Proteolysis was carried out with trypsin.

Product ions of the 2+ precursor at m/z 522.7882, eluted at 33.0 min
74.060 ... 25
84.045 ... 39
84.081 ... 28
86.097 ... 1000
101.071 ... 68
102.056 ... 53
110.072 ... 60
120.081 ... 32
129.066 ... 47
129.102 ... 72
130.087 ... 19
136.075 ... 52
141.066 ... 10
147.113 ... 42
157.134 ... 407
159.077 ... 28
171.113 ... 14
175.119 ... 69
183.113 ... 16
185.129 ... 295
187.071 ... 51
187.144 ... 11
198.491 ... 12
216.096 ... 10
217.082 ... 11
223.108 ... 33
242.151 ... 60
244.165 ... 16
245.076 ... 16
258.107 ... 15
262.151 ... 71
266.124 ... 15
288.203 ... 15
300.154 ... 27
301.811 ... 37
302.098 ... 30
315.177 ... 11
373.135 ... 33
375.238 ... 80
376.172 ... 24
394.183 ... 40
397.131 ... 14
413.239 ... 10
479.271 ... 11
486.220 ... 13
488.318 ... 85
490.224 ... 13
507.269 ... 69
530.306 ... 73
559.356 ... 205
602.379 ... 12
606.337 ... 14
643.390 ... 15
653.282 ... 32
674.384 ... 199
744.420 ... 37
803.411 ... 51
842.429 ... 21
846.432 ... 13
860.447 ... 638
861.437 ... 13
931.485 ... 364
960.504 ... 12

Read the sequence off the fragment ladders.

The precursor m/z of 522.7882 at charge 2+ translates to a neutral mass of 1043.562 Da.

Series: y; read from: C-terminus; start: water plus a proton (19.018):
y1 175.119: +156.101 = R
y2 262.151: +87.032 = S
y3 375.238: +113.087 = L/I
y4 488.318: +113.080 = L/I
y5 559.356: +71.038 = A
y6 674.384: +115.028 = D
y? 860.447: +186.063 = possibly W, or A + D, or E + G
y? 931.485: +71.038 = A
End of the y ladder to MH+: 113.08 = L/I

b series, reading in from the N-terminus, initial value a proton (1.007):
b2 185.129: +184.122 = possibly A + L/I
b3 242.151: +57.022 = G
b5 486.220: +244.069 = possibly D + E, or M(+15.99) + P

b 242.151 plus y 674.384 differs from the neutral mass plus two protons by 129.04 = E

Answer: the peptide is IAGEDALISR, with calculated mass 1043.561 Da. Caveat: nothing in these steps tells L from I.

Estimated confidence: 0.99
Peak identities:
* 84.045 = imm. E-H2O
* 86.097 = imm. L/I
* 101.071 = internal AG-CO
* 102.056 = imm. E
* 129.066 = internal AG
* 157.134 = a2
* 159.077 = internal GE-CO
* 175.119 = y1
* 185.129 = b2
* 187.071 = internal GE
* 217.082 = internal ED-CO
* 242.151 = b3
* 245.076 = internal ED
* 258.107 = internal AGE
* 262.151 = y2
* 300.154 = internal DAL
* 302.098 = internal GED
* 373.135 = internal AGED
* 375.238 = y3
* 413.239 = internal DALI
* 486.220 = b5
* 488.318 = y4
* 559.356 = y5
* 674.384 = y6
* 842.429 = y8-H2O
* 860.447 = y8
* 931.485 = y9